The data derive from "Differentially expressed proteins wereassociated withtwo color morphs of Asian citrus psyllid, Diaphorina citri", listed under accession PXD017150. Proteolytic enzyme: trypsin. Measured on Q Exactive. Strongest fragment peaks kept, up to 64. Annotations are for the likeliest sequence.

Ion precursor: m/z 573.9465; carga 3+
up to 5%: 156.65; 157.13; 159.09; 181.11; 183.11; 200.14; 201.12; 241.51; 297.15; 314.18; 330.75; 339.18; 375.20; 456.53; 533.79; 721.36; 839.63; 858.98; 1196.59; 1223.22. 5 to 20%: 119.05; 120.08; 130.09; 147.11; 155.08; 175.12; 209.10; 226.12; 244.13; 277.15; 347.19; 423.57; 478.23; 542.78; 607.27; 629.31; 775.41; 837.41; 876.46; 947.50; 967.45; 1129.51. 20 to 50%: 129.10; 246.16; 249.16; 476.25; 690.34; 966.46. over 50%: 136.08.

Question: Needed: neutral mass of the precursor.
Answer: 1718.818 Da, obtained as 3 × (m/z − 1.00728).

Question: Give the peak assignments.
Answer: 120.08 is Imm-F | 136.08 is Imm-Y | 175.12 is y1 | 183.11 is internal VT-H2O | 201.12 is internal VT | 244.13 is internal DK | 246.16 is y2 | 249.16 is a2 | 277.15 is b2 | 375.20 is y3 | 476.25 is y4 | 478.23 is internal ADKY | 629.31 is y10^2 | 690.34 is y6 | 837.41 is y7 | 966.46 is y8 | 1129.51 is y9

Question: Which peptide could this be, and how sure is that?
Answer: YLADKYEFDVTEAR
How sure: 0.99
Close rivals: none in contention

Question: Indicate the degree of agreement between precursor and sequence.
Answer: m/z (calc) = 573.9457; error = +1.5 ppm.